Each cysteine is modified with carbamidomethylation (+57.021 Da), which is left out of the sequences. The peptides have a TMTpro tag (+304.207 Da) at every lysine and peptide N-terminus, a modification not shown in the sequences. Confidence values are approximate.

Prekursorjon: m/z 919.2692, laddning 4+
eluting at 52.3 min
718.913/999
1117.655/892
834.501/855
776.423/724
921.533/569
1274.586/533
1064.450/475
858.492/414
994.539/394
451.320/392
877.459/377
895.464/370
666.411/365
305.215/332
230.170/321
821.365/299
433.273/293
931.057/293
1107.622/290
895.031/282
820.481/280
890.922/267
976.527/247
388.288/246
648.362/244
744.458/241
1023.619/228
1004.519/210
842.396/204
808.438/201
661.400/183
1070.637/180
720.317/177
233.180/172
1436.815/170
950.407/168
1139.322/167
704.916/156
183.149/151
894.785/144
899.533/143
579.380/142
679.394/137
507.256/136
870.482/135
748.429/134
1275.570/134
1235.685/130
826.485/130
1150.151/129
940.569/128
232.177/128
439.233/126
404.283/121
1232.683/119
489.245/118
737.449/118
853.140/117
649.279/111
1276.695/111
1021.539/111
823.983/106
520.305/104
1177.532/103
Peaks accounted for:
451.320 → y1 +K
579.380 → y2 +Q
666.411 → y3 +S
737.449 → y4 +A
834.501 → y5 +P
921.533 → y6 +S
1117.655 → y8 +PV
1232.683 → y9 +D
931.057 → y12^2 +PVK
433.273 → b1 +Q
520.305 → b2 +S
648.362 → b3 +Q
776.423 → b4 +Q
1004.519 → b6 +PM
1436.815 → b7 +K
718.913 → b7^2
823.983 → b9^2 +PI
853.140 → b14^3
1070.637 → y15-H3PO4^2
858.492 → b10-H3PO4^2
748.429 → a4
976.527 → a6
661.400 → int. PMK
744.458 → int. PVKD
305.215 → cleaved tag
Candidates:
1) QSQQPMKPIS[Phospho]PVKDPVSPASQK: firm, 99%
Mods: phosphorylation on S10
Chemical formula: C135[13C]28H274N33[15N]8O48PS
Bond coverage: 16 of 21
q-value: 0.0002
Species: Homo sapiens
Observed mass: 3673.048 Da

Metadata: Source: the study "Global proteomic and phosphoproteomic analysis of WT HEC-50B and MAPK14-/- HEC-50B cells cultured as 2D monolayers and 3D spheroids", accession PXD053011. Species sampled: Homo sapiens. Recorded for this sample: strain: HEC-50B; material: cells; time: 12 days culture; extract: phosphopeptides (Fe-NTA enrichment); mixed conditions: wild type and MAPK14 knockout, 2D monolayer and 3D spheroid; fraction: 3. The sample was digested using trypsin. Fragmentation was carried out by HCD, with Orbitrap Exploris 480 as the instrument.